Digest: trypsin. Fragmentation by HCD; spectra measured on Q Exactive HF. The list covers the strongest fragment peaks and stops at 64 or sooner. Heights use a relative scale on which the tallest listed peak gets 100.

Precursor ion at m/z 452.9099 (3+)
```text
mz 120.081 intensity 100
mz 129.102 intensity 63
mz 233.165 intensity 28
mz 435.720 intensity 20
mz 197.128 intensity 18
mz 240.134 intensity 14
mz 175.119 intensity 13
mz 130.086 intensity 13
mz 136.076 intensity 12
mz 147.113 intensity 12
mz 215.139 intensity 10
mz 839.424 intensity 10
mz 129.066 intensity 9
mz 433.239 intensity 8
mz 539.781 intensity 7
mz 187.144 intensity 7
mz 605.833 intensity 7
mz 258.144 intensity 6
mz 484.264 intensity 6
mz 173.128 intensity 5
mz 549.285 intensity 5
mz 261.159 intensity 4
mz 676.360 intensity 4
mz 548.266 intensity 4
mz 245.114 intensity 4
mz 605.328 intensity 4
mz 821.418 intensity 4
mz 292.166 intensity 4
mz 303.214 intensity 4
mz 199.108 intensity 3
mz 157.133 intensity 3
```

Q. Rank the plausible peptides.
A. FLEKYKDSAQK (confidence 99%)

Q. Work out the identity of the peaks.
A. immonium F (120.081); y1-H2O (129.102); a2 (233.165); y1-NH3 (130.086); immonium Y (136.076); y1 (147.113); y7 (839.424); y4 (433.239); y9-H2O++ (539.781); y2-NH3 (258.144); y8++ (484.264); b2 (261.159); y6 (676.360); y5 (548.266); y10++ (605.328); y7-H2O (821.418); internal-KY (292.166)

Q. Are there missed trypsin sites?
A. 2; cleavage was missed after K4 and K6.

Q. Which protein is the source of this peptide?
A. Sodium/potassium-transporting ATPase subunit beta-1 (Atp1b1, P14094), residues 108 to 118.

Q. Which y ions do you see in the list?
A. y1, y4, y5, y6, y7, y8 and y10.

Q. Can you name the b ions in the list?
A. b2.